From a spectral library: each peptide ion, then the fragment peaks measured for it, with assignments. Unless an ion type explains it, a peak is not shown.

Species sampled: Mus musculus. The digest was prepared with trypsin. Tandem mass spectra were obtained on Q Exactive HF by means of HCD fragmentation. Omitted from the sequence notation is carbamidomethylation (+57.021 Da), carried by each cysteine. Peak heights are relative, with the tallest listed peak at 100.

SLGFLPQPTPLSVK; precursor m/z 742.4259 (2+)
120.081 = 60.7 imm. F
129.102 = 24.6 y1-H2O+
130.086 = 11.3 y1-NH3+
147.112 = 16.1 y1+
171.112 = 8.4 int LG
173.128 = 42.9 a2+
177.101 = 14.0 int GF-CO
183.112 = 7.0 b2-H2O+
183.149 = 6.7 int LP-CO
198.123 = 6.1 int PQ-CO
199.107 = 6.1 int PT
201.123 = 39.6 b2+
205.096 = 13.6 int GF
211.143 = 8.3 int LP
226.118 = 33.4 int PQ
240.135 = 4.7 b3-H2O+
258.145 = 44.9 b3+
298.175 = 7.1 int PLS
318.181 = 7.6 int LGF
333.213 = 4.7 y3+
377.216 = 33.3 a4+
387.202 = 12.6 b4-H2O+
405.212 = 22.7 b4+
409.243 = 6.2 int PTPL
424.219 = 6.9 int PQPT
483.782 = 9.2 y9++
490.301 = 8.6 a5+
500.284 = 4.9 b5-H2O+
518.295 = 5.8 b5+
543.348 = 41.3 y5+
723.433 = 7.1 y7-H2O+
852.476 = 6.9 y8-NH3+
948.542 = 5.0 y9-H2O+
966.559 = 100.0 y9+
1079.640 = 12.1 y10+
1283.727 = 5.2 y12+
Confidence in the match: 0.99

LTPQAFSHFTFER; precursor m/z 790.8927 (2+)
120.081 = 67.1 imm. F
129.112 = 9.6 imm. R
175.118 = 85.0 y1+
187.144 = 37.4 a2+
197.128 = 12.3 b2-H2O+
215.138 = 23.4 b2+
297.155 = 74.1 int PQA
552.274 = 13.0 y4+
571.269 = 10.8 y9++
626.790 = 27.6 y10-NH3++
683.826 = 94.9 y11++
699.347 = 35.2 y5+
836.403 = 37.2 y6+
923.432 = 70.6 y7+
1070.499 = 80.2 y8+
1141.535 = 100.0 y9+
1269.591 = 25.2 y10+
1366.658 = 42.9 y11+
Confidence in the match: 0.99

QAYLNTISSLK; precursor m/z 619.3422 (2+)
129.102 = 57.6 y1-H2O+
130.086 = 23.6 y1-NH3+
136.075 = 100.0 imm. Y
147.112 = 38.5 y1+
172.107 = 23.6 a2+
182.092 = 22.4 b2-H2O+
200.103 = 12.5 b2+
260.195 = 14.5 y2+
345.156 = 10.1 b3-H2O+
347.228 = 10.3 y3+
363.164 = 11.7 b3+
434.259 = 27.2 y4+
610.340 = 16.3 prec-H2O++
648.390 = 14.7 y6+
762.431 = 29.9 y7+
875.515 = 14.4 y8+
1038.570 = 16.1 y9+
Confidence in the match: 0.99

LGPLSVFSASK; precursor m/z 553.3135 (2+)
120.081 = 100.0 imm. F
127.086 = 14.6 int GP-CO
129.102 = 20.8 y1-H2O+
130.086 = 9.5 y1-NH3+
143.118 = 10.9 a2+
147.112 = 16.5 y1+
155.081 = 33.1 int GP
171.112 = 11.8 b2+
183.149 = 68.5 int PL-CO
187.108 = 4.6 int SV
211.143 = 19.2 int PL
216.134 = 3.9 y2-H2O+
234.144 = 18.8 y2+
240.170 = 4.2 a3+
268.165 = 14.7 b3+
298.175 = 10.2 int PLS
305.182 = 9.6 y3+
392.214 = 20.2 y4+
468.262 = 10.7 y9++
539.278 = 30.2 y5+
638.342 = 17.0 y6+
725.380 = 76.9 y7+
838.464 = 27.6 y8+
935.513 = 9.7 y9+
992.536 = 12.7 y10+
Confidence in the match: 0.99

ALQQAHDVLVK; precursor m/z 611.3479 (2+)
129.102 = 100.0 y1-H2O+
130.086 = 47.8 y1-NH3+
147.112 = 59.9 y1+
157.133 = 60.3 a2+
185.127 = 34.9 b2+
246.181 = 27.6 y2+
313.185 = 15.8 b3+
510.282 = 21.5 y9-H2O++
510.778 = 13.5 y9-NH3++
710.419 = 15.7 y6+
764.367 = 16.4 b7+
781.449 = 24.9 y7+
863.436 = 19.2 b8+
892.489 = 7.4 y8-NH3+
909.503 = 7.4 y8+
976.521 = 8.3 b9+
Confidence in the match: 0.99